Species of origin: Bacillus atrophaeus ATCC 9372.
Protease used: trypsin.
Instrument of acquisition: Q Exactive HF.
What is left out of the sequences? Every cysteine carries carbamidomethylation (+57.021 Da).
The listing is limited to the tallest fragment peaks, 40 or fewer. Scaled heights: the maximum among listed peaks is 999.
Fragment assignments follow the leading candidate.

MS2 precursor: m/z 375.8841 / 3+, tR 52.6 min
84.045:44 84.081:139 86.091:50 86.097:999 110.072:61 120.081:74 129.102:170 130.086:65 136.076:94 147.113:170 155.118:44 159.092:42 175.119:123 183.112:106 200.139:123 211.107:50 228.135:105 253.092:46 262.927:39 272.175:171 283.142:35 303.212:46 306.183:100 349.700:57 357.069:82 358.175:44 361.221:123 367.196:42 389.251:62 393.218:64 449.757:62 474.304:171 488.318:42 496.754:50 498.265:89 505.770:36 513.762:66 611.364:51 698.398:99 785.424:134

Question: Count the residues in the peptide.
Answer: Residue count: 10.

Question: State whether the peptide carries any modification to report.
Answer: The answer is no.

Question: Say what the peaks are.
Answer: 175.119: y_1, 361.221: y_3, 474.304: y_4, 611.364: y_5, 306.183: y_5(2+), 698.398: y_6, 349.700: y_6(2+), 785.424: y_7, 393.218: y_7(2+), 449.757: y_8(2+), 228.135: b_2, 211.107: b_2-NH3, 498.265: b_5-NH3, 200.139: a_2, 86.097: L/I immonium, 110.072: H immonium

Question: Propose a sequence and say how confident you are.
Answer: LNLSSHISVR
Confidence: almost certain, 99%

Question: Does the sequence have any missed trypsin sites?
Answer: No missed cleavages.